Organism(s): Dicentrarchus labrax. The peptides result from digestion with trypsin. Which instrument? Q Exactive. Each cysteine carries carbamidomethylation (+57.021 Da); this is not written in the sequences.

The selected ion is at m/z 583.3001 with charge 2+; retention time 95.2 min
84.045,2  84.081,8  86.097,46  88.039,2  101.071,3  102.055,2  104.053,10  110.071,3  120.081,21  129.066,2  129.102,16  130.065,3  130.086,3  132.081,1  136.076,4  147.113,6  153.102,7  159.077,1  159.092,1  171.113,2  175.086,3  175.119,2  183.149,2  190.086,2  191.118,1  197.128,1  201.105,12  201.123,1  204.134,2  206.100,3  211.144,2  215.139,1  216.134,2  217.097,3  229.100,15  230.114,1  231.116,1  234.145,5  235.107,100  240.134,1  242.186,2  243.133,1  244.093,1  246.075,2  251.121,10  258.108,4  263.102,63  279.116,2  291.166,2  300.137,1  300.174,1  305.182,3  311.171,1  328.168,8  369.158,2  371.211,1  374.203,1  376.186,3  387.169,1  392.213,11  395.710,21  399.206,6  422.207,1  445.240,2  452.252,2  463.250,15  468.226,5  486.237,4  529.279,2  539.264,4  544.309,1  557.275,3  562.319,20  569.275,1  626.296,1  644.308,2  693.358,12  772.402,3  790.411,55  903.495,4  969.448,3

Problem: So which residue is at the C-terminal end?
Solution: It is lysine (K).

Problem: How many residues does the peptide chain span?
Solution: 11 residues long.

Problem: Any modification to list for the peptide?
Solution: No, none to report.

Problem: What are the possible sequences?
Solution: DFLPMVASASK - 0.99

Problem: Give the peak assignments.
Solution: 235.107: a2, 263.102: b2, 790.411: y8, 86.097: Imm-L/I, 395.710: y8++, 120.081: Imm-F, 562.319: y6, 129.102: y1-H2O, 463.250: y5, 229.100: int. PM, 201.105: int. PM-CO, 693.358: y7, 392.213: y4, 104.053: Imm-M, 328.168: int. PMV, 84.081: Imm-K-NH3, 147.113: y1, 399.206: int. PMVA, 234.145: y2, 903.495: y9, 486.237: int. PMVAS, 130.086: y1-NH3, 305.182: y3, 772.402: y8-H2O, 557.275: int. PMVASA, 376.186: b3, 445.240: y5-H2O, 183.149: int. LP-CO, 216.134: y2-H2O, 211.144: int. LP, 88.039: a1, 452.252: y9++, 171.113: int. VA, 159.077: int. AS, 374.203: y4-H2O, 544.309: y6-H2O, 231.116: int. MV, 230.114: int. ASA

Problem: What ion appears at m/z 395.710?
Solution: m/z 395.710 is due to y8++, that is, the last 8 residues (PMVASASK), charge 2+.

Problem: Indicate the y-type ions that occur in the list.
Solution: y1, y2, y3, y4, y5, y6, y7, y8 and y9.

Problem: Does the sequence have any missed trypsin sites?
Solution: No site was missed.